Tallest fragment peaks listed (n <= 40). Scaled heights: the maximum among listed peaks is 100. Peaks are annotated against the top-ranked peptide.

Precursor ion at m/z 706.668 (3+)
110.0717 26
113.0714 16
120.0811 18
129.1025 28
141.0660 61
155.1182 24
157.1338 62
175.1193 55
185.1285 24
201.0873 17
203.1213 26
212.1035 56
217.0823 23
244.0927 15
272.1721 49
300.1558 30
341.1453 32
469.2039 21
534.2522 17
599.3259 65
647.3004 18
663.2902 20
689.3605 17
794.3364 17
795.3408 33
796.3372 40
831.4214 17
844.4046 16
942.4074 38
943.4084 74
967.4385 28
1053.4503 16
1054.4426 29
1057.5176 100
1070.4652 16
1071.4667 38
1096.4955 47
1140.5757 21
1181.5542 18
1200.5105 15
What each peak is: y1 +R at 175.12; y7 at 831.42; y9 +PE at 1057.52; y14++ at 844.40; y16++ +DM at 967.44; b2 +AL at 185.13; b3 +D at 300.16; a2 at 157.13; imm(H) at 110.07
Peptide matches: {"ALDMSYDHKPEDEVELAR": "probable, 90%"}
Modifications: none
Formula: C90H140N24O33S
Calculated monoisotopic mass: 2116.9735 Da
Matched intensity: 28%
Cleavages seen: 6 of 17
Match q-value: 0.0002
Protein: Protein phosphatase 1G (PPM1G, O15355)
Residues: 359-376
Observed mass: 2116.982 Da
Order not shown by the fragments: A1-L2, S5-K9, P10-E11, D12-A17

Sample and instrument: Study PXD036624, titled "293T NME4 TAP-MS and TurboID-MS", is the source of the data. In terms of species, the sample is from Homo sapiens. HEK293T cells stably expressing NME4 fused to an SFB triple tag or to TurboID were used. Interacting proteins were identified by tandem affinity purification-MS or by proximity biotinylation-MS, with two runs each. Conditions of this sample: strain: HEK293T; material: cells; treatment: bait: NME4. The protein sample was treated with trypsin for digestion. MS2 spectra: HCD, acquired on Q Exactive HF.